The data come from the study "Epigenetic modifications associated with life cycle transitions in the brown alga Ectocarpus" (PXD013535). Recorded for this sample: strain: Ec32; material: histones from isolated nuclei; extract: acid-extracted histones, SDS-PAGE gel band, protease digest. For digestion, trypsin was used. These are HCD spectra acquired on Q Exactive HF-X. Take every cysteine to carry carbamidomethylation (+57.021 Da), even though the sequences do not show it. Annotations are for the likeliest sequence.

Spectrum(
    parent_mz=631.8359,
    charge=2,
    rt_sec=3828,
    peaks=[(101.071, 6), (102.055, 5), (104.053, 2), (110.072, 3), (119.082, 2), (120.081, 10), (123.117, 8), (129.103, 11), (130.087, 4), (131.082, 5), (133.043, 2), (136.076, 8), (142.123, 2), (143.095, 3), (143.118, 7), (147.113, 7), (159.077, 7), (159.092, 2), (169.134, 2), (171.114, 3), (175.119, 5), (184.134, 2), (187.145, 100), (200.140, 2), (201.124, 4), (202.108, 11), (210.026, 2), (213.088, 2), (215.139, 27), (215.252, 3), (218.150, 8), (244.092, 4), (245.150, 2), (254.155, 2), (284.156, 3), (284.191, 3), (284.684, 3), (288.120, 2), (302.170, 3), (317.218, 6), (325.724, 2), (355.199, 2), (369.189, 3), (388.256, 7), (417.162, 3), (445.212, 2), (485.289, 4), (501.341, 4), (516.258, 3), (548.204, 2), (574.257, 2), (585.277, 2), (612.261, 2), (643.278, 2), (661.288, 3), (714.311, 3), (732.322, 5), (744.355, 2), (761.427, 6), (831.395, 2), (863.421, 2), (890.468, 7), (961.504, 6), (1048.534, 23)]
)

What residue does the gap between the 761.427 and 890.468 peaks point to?
Spacing 129.041 -> glutamate (E), residue mass 129.043.

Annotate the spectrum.
a2	187.145
b2	215.139
y10	1048.534
y1-H2O	129.103
y2	218.150
y1	147.113
y8	890.468
internal-AV-CO	143.118
y4	388.256
internal-SA	159.077
y7	761.427
y9	961.504
y3	317.218
immonium E	102.055
internal-SA-CO	131.082
y5	501.341
y1-NH3	130.087
y2-NH3	201.124
b3	302.170
y10-NH3++	516.258
internal-AV	171.114
internal-SAEE	417.162
b4-H2O	355.199
internal-SAE	288.120
internal-EMLA	445.212
y2-H2O	200.140
immonium M	104.053

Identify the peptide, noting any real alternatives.
TLSAEEMLAVAK
Conf.: 99%
Next best: none

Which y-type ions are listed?
y1, y2, y3, y4, y5, y7, y8, y9 and y10.

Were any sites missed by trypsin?
None were missed.

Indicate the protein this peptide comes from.
phosphoenolpyruvate carboxylase (PPC, D8LTN1), residues 105 to 116.